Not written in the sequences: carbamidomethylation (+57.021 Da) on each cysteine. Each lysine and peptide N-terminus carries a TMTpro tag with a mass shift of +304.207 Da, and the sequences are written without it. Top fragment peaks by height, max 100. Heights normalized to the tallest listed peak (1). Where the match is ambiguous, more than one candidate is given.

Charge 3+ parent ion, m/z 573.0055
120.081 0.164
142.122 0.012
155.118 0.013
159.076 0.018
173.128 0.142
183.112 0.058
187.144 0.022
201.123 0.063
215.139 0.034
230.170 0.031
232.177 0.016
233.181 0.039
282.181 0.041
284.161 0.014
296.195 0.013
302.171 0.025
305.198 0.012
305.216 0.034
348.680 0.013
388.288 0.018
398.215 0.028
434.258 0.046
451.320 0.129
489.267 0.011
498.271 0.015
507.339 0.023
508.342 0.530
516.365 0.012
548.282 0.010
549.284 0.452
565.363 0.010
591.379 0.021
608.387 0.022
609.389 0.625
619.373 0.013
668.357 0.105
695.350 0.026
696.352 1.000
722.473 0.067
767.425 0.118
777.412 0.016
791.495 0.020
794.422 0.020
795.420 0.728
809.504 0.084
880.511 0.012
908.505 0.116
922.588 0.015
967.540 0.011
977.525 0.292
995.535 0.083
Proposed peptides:
#1 EDFVLSITGK [almost certain]
Modified residues: only the fixed ones | Elemental formula: C66[13C]14H131N13[15N]4O23 | Error: -0.5 ppm | Matched intensity: 93% | Cleavages seen: 9 of 9 | Source protein: Nuclear factor 1 C-type (NFIC, P08651) | Taxon: Homo sapiens | Measured neutral mass: 1715.995 Da | Order not fixed by the main ion series: none
Ion assignments: 120.08 is immonium F | 159.08 is internal TG | 173.13 is internal LS-CO | 183.11 is internal LS-H2O | 187.14 is internal IT-CO | 201.12 is internal LS | 215.14 is internal IT | 284.16 is internal SIT-H2O | 296.20 is y3-H2O 2+ | 302.17 is internal SIT | 305.20 is y3 2+ | 305.22 is cleaved tag | 434.26 is b1 | 451.32 is y1 | 508.34 is y2 | 549.28 is b2 | 591.38 is y3-H2O | 609.39 is y3 | 668.36 is a3 | 696.35 is b3 | 722.47 is y4 | 767.43 is a4 | 777.41 is b4-H2O | 791.50 is y5-H2O | 795.42 is b4 | 809.50 is y5 | 880.51 is a5 | 908.51 is b5 | 922.59 is y6 | 967.54 is a6 | 977.53 is b6-H2O | 995.54 is b6

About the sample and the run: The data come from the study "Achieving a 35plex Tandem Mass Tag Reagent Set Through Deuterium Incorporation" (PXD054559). Source organism: Homo sapiens. Sample conditions: material: cells. Digestion protease: trypsin. Fragmentation | HCD.